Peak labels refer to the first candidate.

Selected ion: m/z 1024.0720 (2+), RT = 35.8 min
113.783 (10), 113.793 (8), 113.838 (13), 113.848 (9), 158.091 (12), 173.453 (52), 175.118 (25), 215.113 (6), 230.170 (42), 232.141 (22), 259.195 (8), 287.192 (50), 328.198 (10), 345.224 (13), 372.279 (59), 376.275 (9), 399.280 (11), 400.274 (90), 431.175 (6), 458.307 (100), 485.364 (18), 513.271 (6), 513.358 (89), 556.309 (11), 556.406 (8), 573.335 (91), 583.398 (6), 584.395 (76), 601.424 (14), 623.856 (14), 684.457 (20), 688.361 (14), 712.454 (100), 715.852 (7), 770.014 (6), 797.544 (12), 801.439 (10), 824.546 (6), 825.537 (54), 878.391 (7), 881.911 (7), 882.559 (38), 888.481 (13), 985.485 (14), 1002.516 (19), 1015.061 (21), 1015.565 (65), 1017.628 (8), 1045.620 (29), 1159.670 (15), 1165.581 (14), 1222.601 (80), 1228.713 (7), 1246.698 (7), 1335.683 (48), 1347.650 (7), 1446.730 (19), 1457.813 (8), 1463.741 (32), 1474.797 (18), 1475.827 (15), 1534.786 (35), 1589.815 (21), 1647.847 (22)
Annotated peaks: {"175.118": "y_1", "232.141": "y_2", "345.224": "y_3", "458.307": "y_4", "573.335": "y_5", "688.361": "y_6", "801.439": "y_7", "888.481": "y_8", "1002.516": "y_9", "1165.581": "y_10", "1222.601": "y_11", "1335.683": "y_12", "1463.741": "y_13", "1534.786": "y_14", "1647.847": "y_15", "287.192": "b_1", "400.274": "b_2", "513.358": "b_3", "584.395": "b_4", "712.454": "b_5", "825.537": "b_6", "882.559": "b_7", "1045.620": "b_8", "1159.670": "b_9", "1246.698": "b_10", "1474.797": "b_12", "1589.815": "b_13", "158.091": "y_1-NH3", "215.113": "y_2-NH3", "328.198": "y_3-NH3", "556.309": "y_5-NH3", "985.485": "y_9-NH3", "1446.730": "y_13-NH3", "259.195": "a_1", "372.279": "a_2", "485.364": "a_3", "684.457": "a_5", "797.544": "a_6", "1017.628": "a_8", "1015.061": "precursor-H2O++", "1015.565": "precursor-NH3++", "431.175": "int SLDD", "230.170": "intact tag"}
Best candidate: [TMT6plex]-GILAQLGYNSLDDIIGR (0.99)
Molecular formula: C88[13C]4H152N23[15N]O28
Calculated monoisotopic mass: 2046.1312 Da
Explained intensity: 86%
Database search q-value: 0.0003
Measured neutral mass: 2046.129 Da

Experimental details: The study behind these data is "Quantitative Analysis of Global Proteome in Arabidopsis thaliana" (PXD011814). Taxon: Arabidopsis thaliana. Recorded for this sample: material: seedling. Proteins were proteolysed with trypsin. Which instrument and fragmentation? Q Exactive and HCD.